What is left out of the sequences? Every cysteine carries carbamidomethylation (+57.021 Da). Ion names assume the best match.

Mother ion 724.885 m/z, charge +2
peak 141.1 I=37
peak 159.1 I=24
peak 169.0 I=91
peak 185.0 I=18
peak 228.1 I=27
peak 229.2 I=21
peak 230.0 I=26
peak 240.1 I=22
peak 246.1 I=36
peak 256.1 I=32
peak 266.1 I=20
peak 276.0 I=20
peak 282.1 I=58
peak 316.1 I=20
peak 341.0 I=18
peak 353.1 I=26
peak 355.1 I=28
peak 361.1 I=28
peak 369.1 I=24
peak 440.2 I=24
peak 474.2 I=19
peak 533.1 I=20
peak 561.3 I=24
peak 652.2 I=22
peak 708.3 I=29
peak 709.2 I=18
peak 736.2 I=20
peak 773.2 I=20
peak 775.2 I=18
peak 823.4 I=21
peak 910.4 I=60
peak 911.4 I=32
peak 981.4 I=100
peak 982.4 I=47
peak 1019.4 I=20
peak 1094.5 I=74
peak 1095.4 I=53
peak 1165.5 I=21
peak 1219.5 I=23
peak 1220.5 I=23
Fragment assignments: y2 +VK (246.1); y3 +D (361.1); y4 +L (474.2); y5 +S (561.3); y6 +F (708.3); y7 +D (823.4); y8 +S (910.4); y9 +A (981.4); y10 +I (1094.5); y11 +A (1165.5); b4 (355.1); y2-H2O (228.1); b2-H2O (169.0); b3-H2O (266.1); a2 (159.1); a3 (256.1); a5 (440.2); y8 M+1 (911.4); y9 M+1 (982.4); y10 M+1 (1095.4)
Rank 1: VSPAIASDFSLDVK
Estimated probability: 99%
Modifications: none
Molecular formula: C65H105N15O22
Intensity explained: 63%
Cleavages seen: 10 of 13
Protein match: FeS assembly protein SufD (Tery_4357, Q10WM5)
Protein's organism: Trichodesmium erythraeum
Precursor neutral mass: 1447.755 Da
Order not shown by the fragments: V1-P3, V13-K14

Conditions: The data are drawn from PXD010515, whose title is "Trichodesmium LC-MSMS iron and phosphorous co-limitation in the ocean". The origin of the sample is Trichodesmium erythraeum IMS101. The sample: strain: IMS101. Proteins were proteolysed with trypsin. Acquisition was done on Orbitrap Fusion. Fragment m/z values are accurate only to about 0.5.